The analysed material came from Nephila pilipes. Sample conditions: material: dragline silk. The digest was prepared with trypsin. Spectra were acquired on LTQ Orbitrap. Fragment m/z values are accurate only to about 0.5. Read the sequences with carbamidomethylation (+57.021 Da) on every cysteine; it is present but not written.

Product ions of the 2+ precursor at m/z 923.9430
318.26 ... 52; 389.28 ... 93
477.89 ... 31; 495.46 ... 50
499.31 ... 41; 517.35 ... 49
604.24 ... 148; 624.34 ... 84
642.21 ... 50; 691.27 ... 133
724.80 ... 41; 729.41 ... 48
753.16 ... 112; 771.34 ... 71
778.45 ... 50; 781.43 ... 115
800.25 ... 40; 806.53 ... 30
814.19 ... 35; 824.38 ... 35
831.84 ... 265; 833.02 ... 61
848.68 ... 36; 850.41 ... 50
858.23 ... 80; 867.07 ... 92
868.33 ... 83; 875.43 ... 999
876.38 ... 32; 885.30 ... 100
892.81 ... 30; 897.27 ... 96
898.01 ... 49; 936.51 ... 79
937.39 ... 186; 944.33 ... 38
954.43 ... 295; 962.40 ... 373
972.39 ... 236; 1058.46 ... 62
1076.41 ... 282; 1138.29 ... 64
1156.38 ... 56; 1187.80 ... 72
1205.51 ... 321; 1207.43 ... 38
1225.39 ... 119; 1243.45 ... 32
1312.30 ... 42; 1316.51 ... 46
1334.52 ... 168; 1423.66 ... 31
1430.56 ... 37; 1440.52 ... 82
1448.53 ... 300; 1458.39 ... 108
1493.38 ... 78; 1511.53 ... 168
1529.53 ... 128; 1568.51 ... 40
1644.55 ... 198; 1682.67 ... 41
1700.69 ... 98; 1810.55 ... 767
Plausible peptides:
* LATLNEENSPSSSQAGNK | 0.99
Molecular formula: C74H123N23O32; Bonds covered: 15 of 17; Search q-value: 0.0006; Protein match: Tubuliform egg casing silk strands structural domain-containing protein (NPIL_571941, A0A8X6MY14); Protein positions: 1169-1186; Species: Nephila pilipes; Residues the ladder does not order: L1-A2, G16-N17
Identified fragments: 318.26 [y3], 389.28 [y4], 517.35 [y5], 604.24 [y6], 691.27 [y7], 778.45 [y8], 875.43 [y9], 962.40 [y10], 1076.41 [y11], 1205.51 [y12], 1334.52 [y13], 1448.53 [y14], 724.80 [y14++], 781.43 [y15++], 831.84 [y16++], 642.21 [b6], 771.34 [b7], 885.30 [b8], 972.39 [b9], 1156.38 [b11], 1243.45 [b12], 1529.53 [b15], 1700.69 [b17], 499.31 [y5-H2O], 944.33 [y10-H2O], 1058.46 [y11-H2O], 1316.51 [y13-H2O], 624.34 [b6-H2O], 753.16 [b7-H2O], 868.33 [b8-NH3], 954.43 [b9-H2O], 1225.39 [b12-H2O], 1440.52 [b14-H2O], 1511.53 [b15-H2O], 1568.51 [b16-H2O], 1682.67 [b17-H2O], 876.38 [y9 13C]